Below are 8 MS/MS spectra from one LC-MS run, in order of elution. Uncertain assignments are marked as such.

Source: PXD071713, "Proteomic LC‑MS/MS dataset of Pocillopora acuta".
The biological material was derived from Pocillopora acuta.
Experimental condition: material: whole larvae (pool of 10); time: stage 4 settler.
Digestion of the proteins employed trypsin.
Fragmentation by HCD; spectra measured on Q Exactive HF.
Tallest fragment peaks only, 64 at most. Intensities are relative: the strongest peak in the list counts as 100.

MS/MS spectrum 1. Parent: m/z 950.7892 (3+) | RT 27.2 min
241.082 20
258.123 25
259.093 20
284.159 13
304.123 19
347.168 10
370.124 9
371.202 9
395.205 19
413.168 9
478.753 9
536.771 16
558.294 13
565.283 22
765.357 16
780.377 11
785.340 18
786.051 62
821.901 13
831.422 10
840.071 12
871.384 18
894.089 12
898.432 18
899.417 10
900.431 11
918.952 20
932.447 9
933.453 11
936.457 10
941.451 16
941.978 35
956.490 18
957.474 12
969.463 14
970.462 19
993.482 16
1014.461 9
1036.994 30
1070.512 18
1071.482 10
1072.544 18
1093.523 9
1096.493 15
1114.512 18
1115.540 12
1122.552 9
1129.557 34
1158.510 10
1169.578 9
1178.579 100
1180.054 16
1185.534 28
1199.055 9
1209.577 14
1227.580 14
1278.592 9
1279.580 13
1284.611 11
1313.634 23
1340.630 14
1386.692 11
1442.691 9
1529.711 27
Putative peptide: YKLEYSEDGVTFHYYHEPGQSVAK isolated at M+3
Estimated confidence: 60%
Matched peaks:
* 1115.540 = y10
* 1158.510 = b19++
* 1278.592 = y11

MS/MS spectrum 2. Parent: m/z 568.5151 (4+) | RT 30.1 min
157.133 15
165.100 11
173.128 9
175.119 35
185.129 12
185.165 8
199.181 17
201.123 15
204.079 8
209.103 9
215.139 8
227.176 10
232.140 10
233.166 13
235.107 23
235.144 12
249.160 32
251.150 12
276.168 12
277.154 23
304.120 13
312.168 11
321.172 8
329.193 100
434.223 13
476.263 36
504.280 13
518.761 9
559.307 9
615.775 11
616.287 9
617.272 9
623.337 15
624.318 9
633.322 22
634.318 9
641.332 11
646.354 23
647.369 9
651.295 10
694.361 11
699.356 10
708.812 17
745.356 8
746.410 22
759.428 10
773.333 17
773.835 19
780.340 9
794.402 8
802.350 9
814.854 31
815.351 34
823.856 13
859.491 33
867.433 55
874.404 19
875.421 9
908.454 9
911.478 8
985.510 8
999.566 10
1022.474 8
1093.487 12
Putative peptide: TSAHGYYLEAHADETFFPGR isolated at M+2
Estimated confidence: 99%
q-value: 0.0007
Stretches of unproven order: T1-Y6, L8-E9
Matched peaks:
* 329.193 = y3
* 476.263 = y4
* 175.119 = y1
* 815.351 = b15-H2O++ isotope
* 814.854 = b15-H2O++
* 773.835 = b14++ isotope
* 708.812 = b13++
* 773.333 = b14++
* 623.337 = y5
* 823.856 = b15++
* 1093.487 = b10
* 615.775 = b11++
* 165.100 = y3++
* 312.168 = y5++
* 651.295 = b12++
* 232.140 = y2
* 617.272 = b6
* 780.340 = b7
* 1022.474 = b9
* 745.356 = y13++

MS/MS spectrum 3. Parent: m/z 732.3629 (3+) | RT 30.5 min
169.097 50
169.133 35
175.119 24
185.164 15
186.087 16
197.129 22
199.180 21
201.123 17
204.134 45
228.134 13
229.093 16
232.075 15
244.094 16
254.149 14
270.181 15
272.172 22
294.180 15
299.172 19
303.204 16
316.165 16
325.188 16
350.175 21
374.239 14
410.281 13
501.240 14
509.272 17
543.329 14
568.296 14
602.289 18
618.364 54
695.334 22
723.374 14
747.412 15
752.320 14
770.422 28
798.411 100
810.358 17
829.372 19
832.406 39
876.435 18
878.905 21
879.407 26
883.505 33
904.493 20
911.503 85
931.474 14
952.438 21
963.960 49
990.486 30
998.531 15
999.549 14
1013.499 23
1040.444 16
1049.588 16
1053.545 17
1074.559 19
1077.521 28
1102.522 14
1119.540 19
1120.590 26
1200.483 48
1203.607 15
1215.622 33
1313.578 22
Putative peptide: APVGLVTDKIC(+57.02)ETDADNTFK isolated at M+1
Estimated confidence: 99%
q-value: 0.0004
Stretches of unproven order: A1-P2, T7-K9, E12-T13, A15-D16, N17-T18, F19-K20
Matched peaks:
* 169.097 = b2
* 963.960 = y17++
* 1200.483 = y10
* 879.407 = y15++ isotope
* 1013.499 = y18++
* 1313.578 = y11
* 695.334 = y6
* 878.905 = y15++
* 829.372 = y14++
* 509.272 = y4
* 810.358 = y7
* 1040.444 = y9
* 325.188 = b4
* 270.181 = internal VGL
* 294.180 = y2
* 254.149 = internal PVG

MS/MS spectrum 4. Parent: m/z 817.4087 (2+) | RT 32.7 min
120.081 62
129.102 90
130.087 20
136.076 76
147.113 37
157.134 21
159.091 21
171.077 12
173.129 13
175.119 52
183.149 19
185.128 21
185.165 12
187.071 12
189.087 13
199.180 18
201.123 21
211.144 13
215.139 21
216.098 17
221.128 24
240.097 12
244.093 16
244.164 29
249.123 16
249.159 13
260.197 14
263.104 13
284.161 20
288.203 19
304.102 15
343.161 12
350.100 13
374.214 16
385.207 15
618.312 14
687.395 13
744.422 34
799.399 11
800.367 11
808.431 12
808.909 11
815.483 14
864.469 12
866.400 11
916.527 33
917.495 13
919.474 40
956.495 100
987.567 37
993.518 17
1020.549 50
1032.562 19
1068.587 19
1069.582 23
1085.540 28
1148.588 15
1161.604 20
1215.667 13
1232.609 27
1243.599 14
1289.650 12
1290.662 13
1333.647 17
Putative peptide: NTQQEISTLENDIK isolated at M+1
Estimated confidence: 90%
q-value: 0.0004
Stretches of unproven order: N1-T2, S7-L9, E10-D12
Matched peaks:
* 129.102 = y1-H2O
* 919.474 = y8
* 147.113 = y1
* 1161.604 = y10
* 130.087 = y1-NH3
* 1032.562 = y9
* 216.098 = b2
* 260.197 = y2
* 618.312 = y5
* 1290.662 = y11 isotope
* 1289.650 = y11

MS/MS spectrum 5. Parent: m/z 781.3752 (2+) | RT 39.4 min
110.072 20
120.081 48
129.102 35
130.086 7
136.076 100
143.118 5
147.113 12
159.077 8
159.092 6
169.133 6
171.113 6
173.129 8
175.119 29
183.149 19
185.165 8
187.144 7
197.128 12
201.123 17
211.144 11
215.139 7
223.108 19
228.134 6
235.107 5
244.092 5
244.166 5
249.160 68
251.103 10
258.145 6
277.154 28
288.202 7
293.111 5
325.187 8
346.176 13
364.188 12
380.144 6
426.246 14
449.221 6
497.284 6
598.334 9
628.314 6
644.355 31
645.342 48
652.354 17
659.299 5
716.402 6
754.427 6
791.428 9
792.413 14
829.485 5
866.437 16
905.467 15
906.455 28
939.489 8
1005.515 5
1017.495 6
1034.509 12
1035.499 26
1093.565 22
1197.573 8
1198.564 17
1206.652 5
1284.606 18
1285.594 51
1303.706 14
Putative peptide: unidentified

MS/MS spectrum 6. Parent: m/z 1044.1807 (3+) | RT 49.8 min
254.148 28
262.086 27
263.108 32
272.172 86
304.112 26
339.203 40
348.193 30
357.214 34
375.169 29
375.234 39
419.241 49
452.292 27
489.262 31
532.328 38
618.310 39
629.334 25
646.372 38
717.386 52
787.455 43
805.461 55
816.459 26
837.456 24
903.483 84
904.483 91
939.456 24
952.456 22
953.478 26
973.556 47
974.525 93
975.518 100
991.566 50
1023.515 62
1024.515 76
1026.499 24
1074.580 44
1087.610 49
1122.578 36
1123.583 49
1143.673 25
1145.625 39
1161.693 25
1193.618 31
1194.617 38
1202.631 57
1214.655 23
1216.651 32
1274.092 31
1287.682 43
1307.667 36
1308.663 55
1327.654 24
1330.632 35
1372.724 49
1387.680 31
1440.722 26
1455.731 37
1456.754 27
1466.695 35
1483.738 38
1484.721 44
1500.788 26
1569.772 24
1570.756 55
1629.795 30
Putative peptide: VVGTILGENFM(+15.99)HDAEQGLDLASVVENEVK isolated at M+1
Estimated confidence: 85%
Stretches of unproven order: V1-T4, G7-E15, G17-L18, N26-K29
Matched peaks:
* 974.525 = y9
* 904.483 = y8 isotope
* 903.483 = y8
* 1202.631 = y11
* 717.386 = y6
* 1087.610 = y10
* 1372.724 = y13
* 339.203 = b4-H2O
* 618.310 = y5
* 1483.738 = y14-NH3
* 1330.632 = y24++
* 357.214 = b4
* 489.262 = y4
* 1274.092 = y23++
* 452.292 = b5-H2O
* 816.459 = y7
* 1500.788 = y14

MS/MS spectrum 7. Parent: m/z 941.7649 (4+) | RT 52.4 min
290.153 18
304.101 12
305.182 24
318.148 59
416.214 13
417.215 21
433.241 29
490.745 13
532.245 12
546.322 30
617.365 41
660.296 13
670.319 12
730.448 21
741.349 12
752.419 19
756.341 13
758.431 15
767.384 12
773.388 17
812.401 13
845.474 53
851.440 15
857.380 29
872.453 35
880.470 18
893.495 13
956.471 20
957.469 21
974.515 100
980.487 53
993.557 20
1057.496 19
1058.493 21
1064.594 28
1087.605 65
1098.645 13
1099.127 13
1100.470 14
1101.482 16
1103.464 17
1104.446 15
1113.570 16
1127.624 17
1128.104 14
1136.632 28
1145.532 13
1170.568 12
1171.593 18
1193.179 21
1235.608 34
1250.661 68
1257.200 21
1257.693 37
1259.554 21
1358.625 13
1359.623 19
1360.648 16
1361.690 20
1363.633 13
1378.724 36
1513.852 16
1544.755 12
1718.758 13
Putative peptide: M(+15.99)GLVDQLVKPLGPGLKPPAENTLQYLEDIAIQSAK isolated at M+1
Estimated confidence: 90%
Stretches of unproven order: M1-L3, K9-T22, S33-K35
Matched peaks:
* 974.515 = y9
* 1250.661 = y11
* 1087.605 = y10
* 318.148 = b3
* 845.474 = y8
* 617.365 = y6
* 1257.693 = b24++ isotope
* 1378.724 = y12
* 872.453 = b8
* 546.322 = y5
* 433.241 = y4
* 1136.632 = b22++
* 305.182 = y3
* 1257.200 = b24++
* 730.448 = y7
* 1193.179 = b23++
* 417.215 = b4
* 1361.690 = y12-NH3
* 290.153 = a3
* 773.388 = b7
* 1127.624 = b22-H2O++
* 1128.104 = b22-NH3++
* 660.296 = b6
* 416.214 = y4-NH3
* 532.245 = b5

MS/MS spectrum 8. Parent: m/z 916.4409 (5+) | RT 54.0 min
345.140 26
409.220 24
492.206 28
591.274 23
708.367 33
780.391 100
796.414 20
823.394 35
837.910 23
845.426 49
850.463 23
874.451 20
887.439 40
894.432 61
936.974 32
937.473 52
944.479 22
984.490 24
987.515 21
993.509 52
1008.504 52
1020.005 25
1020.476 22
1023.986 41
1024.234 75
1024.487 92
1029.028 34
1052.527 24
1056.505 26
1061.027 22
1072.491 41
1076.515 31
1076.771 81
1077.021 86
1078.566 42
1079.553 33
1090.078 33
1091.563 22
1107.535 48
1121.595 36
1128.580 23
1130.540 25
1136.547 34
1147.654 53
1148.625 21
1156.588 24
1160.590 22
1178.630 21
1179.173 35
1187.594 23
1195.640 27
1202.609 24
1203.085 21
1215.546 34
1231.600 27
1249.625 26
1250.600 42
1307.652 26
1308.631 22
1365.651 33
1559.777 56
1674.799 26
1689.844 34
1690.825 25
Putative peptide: LC(+57.02)PLPSAFHSFPPQAHEYSM(+15.99)AFIELPKDVEQVADALDSFR isolated at M+2
Estimated confidence: 35%
Competing matches: LC(+57.02)PLPSAFHSFPPQ(+0.98)AHEYSM(+15.99)AFIELPKDVEQVADALDSFR isolated at M+1 15%
Either deamidation, or the instrument picked a heavier isotope.
Matched peaks (top candidate):
* 894.432 = y8
* 993.509 = y9
* 845.426 = y15++
* 1250.600 = y11
* 887.439 = y23+++
* 823.394 = y7
* 1689.844 = y15
* 708.367 = y6
* 1076.515 = b28+++
* 409.220 = y3